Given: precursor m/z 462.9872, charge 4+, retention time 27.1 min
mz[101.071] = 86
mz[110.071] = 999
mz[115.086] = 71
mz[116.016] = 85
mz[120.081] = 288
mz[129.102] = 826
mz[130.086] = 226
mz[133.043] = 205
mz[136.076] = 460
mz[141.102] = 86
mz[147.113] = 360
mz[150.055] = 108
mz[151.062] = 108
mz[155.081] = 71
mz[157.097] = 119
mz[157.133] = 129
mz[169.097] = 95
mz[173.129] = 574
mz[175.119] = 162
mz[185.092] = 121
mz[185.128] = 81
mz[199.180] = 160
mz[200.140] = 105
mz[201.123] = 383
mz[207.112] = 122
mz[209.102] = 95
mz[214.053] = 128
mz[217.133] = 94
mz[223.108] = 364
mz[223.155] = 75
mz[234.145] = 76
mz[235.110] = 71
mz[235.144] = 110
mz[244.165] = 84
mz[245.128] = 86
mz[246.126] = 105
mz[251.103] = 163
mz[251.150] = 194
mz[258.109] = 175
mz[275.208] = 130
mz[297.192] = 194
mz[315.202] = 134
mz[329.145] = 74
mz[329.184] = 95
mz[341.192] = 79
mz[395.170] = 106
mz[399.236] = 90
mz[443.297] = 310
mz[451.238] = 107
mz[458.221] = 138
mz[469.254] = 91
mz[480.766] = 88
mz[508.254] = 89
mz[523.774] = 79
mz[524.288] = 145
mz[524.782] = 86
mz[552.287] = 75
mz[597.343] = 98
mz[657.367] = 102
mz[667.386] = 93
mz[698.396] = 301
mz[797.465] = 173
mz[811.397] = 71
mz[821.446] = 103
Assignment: SLQEAC[Carbamidomethyl]LSYVTKQGHK
How sure: 0.99
Not ruled out: n/a
PTMs: carbamidomethylation on C6; Chemical formula: C79H129N23O26S; Monoisotopic mass: 1847.9200 Da; Precursor mass error: -0.2 ppm; Neutral mass: 1847.920 Da
Annotation: imm. Q 101.07, imm. H 110.07, y1-18 129.10, y1-17 130.09, imm. C(cam) 133.04, imm. Y 136.08, y1 147.11, a2 173.13, b2 201.12, internal QEA 329.15, b3 329.18, y3 341.19, y7^2 399.24, y4-18 451.24, b4 458.22, y4 469.25, y8^2 480.77, y9^2 524.29, y5 597.34, y6 698.40, y7 797.47

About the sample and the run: Experimental condition: run type: standard. Peptide fragmentation: HCD. Sample: chemically synthesised peptides.